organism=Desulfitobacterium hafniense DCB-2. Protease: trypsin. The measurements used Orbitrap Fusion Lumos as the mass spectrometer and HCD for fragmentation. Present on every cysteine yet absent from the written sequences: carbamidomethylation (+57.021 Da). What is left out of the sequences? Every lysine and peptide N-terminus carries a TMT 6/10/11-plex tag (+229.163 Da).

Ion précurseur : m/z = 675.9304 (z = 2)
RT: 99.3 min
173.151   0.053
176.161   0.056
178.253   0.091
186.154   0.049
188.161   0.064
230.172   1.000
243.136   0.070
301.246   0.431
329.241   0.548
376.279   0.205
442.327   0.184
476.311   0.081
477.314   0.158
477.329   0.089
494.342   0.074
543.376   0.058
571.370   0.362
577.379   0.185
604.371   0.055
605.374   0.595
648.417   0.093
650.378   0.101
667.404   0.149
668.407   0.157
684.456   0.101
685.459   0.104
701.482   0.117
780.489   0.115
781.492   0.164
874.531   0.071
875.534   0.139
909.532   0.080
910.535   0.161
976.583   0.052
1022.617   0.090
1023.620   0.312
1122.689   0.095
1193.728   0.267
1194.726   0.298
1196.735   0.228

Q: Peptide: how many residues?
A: A total of 7 residues.

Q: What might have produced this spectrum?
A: VIEIW[+3.9949]TK
Confidence in the match: strong

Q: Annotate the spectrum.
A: {"376.28": "y1", "477.33": "y2", "667.40": "y3", "780.49": "y4", "909.53": "y5", "1022.62": "y6", "329.24": "b1", "442.33": "b2", "571.37": "b3", "684.46": "b4", "874.53": "b5", "650.38": "y3-NH3", "301.25": "a1", "543.38": "a3", "230.17": "whole tag"}

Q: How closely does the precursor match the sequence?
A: Theory gives m/z 675.9235; the error is then +10.2 ppm.